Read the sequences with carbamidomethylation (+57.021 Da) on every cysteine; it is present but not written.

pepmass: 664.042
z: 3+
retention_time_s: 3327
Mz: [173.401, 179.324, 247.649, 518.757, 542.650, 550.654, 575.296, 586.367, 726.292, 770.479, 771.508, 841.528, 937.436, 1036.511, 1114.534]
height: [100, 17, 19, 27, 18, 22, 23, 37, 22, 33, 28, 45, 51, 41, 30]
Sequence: DDQHGTAIVVLAALLNALR
P(correct): 90%
Monoisotopic mass: 1989.1007 Da | Share of listed intensity explained: 50% | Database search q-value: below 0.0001 | From protein: NAD-dependent malic enzyme (FEAC_08740, A0A0D8FVY8) | Protein positions: 234-252 | Observed mass: 1989.104 Da
Peaks accounted for: 586.367: y5 | 770.479: y7 +AL | 841.528: y8 +A | 937.436: b9 | 1036.511: b10 +V | 518.757: b10^2 | 575.296: b11^2 +L

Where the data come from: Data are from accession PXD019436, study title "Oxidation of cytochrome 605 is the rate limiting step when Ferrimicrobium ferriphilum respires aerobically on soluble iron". The material is from Ferrimicrobium acidiphilum DSM 19497. The sample: run type: fraction series; strain: DSM 19497; material: cells; fraction: basic reverse phase fraction 09. The proteins were cleaved with trypsin. Acquisition details: instrument Orbitrap Fusion, fragmentation HCD.